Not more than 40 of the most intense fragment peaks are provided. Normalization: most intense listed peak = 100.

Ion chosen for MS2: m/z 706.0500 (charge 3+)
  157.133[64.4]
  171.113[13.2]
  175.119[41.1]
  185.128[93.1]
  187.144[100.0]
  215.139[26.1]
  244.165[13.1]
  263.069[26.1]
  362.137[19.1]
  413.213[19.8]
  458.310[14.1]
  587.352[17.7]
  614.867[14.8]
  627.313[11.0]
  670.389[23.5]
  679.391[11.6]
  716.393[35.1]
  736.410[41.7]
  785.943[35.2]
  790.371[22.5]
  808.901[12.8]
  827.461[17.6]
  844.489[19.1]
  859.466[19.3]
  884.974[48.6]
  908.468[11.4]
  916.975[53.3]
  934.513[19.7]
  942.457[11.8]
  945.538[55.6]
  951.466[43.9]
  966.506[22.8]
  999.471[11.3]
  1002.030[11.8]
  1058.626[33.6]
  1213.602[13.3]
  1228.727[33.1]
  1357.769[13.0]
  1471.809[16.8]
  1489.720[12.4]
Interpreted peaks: 175.12 -> y1 | 458.31 -> y4 | 587.35 -> y5 | 716.39 -> y6 | 844.49 -> y7 | 945.54 -> y8 | 1058.63 -> y9 | 1228.73 -> y11 | 614.87 -> y11^2+ | 1357.77 -> y12 | 679.39 -> y12^2+ | 1471.81 -> y13 | 736.41 -> y13^2+ | 785.94 -> y14^2+ | 859.47 -> y15^2+ | 916.98 -> y16^2+ | 966.51 -> y17^2+ | 1002.03 -> y18^2+ | 185.13 -> b2 | 827.46 -> y7-NH3 | 670.39 -> y12-H2O^2+ | 884.97 -> y16-CH4SO^2+ | 908.47 -> y16-NH3^2+ | 934.51 -> y17-CH4SO^2+ | 627.31 -> b6-H2O | 157.13 -> a2 | 171.11 -> internal AV | 187.14 -> internal IT-CO | 215.14 -> internal IT | 263.07 -> internal DM(ox) | 362.14 -> internal VDM(ox)
Sequences that fit:
- IAVDM(ox)VNEGLITKEEAVLR (99%)
Mods: oxidation on M5
Monoisotopic mass: 2115.1246 Da
Precursor mass error: +1.7 ppm
Backbone bonds with an ion: 15 of 18
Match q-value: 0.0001
Neutral mass: 2115.128 Da
Stretches of unproven order: G9-L10, A16-L18

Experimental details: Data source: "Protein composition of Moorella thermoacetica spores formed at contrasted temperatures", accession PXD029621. Species sampled: Moorella thermoacetica ATCC 39073. Proteolytic enzyme: trypsin. Instrument used: Exactive Plus. Fragmentation used: HCD.